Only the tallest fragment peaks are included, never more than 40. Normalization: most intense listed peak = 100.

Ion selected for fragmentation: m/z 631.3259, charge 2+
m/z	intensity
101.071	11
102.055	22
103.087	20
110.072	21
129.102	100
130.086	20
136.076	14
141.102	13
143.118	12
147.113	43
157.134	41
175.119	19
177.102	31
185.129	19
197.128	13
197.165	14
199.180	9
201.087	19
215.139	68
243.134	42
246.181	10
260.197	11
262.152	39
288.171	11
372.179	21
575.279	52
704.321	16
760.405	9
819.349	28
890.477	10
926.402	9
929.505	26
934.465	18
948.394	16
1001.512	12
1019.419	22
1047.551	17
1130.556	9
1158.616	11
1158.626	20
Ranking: {"LEEC(+57.02)KDAGLVK": "90%"}
Modified residues: carbamidomethylation on C4
Molecular formula: C53H92N14O19S
Calculated mass: 1260.6384 Da
Bond coverage: 4 of 10
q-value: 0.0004
Fragment annotation: 102.055 immonium E, 129.102 y1-H2O, 130.086 y1-NH3, 147.113 y1, 215.139 a2, 243.134 b2, 246.181 y2, 372.179 b3, 890.477 y8, 1001.512 y9-H2O, 1130.556 y10-H2O

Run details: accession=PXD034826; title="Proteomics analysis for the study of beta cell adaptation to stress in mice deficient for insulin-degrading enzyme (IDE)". Source species: Mus musculus. Conditions of this sample: strain: NOD; material: pancreatic islets. The protease here was trypsin. Spectrometer: timsTOF. Fragment m/z values are singly charged equivalents where a charge could be assigned, and as recorded otherwise.